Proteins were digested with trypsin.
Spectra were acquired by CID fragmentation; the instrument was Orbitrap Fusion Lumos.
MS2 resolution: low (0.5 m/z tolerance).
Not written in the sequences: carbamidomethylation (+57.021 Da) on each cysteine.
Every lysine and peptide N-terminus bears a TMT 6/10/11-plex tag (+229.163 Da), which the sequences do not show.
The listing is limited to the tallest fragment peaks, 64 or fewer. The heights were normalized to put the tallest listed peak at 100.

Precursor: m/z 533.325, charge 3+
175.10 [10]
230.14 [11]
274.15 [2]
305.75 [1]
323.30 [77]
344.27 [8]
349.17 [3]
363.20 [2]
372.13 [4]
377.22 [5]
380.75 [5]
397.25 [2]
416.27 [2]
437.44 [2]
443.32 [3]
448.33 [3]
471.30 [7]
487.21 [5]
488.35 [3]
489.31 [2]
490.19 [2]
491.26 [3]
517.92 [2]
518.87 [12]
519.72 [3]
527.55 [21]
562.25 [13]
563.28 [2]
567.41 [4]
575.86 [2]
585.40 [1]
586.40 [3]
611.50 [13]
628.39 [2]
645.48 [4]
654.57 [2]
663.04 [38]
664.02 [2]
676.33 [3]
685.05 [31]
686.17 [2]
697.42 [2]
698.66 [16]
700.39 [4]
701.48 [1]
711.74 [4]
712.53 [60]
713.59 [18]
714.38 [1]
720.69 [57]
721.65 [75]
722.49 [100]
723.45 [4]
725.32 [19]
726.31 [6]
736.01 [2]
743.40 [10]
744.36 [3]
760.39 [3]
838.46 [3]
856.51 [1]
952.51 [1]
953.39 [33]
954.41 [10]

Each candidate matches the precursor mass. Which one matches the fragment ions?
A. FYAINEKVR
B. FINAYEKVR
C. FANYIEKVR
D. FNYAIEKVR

FANYIEKVR, option C.

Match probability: 0.99
Peak assignments:
| m/z | ion |
|---|---|
| 175.10 | y1 |
| 349.17 | a1 |
| 377.22 | b1 |
| 380.75 | y4^2+ |
| 437.44 | y5^2+ |
| 448.33 | b2 |
| 518.87 | y6^2+ |
| 527.55 | p-H2O^3+ |
| 562.25 | b3 |
| 563.28 | b3 13C |
| 611.50 | y8^2+ |
| 663.04 | b7^2+ |
| 712.53 | b8^2+ |
| 725.32 | b4 |
| 726.31 | b4 13C |
| 743.40 | y4-NH3 |
| 744.36 | y4-NH3 13C |
| 760.39 | y4 |
| 838.46 | b5 |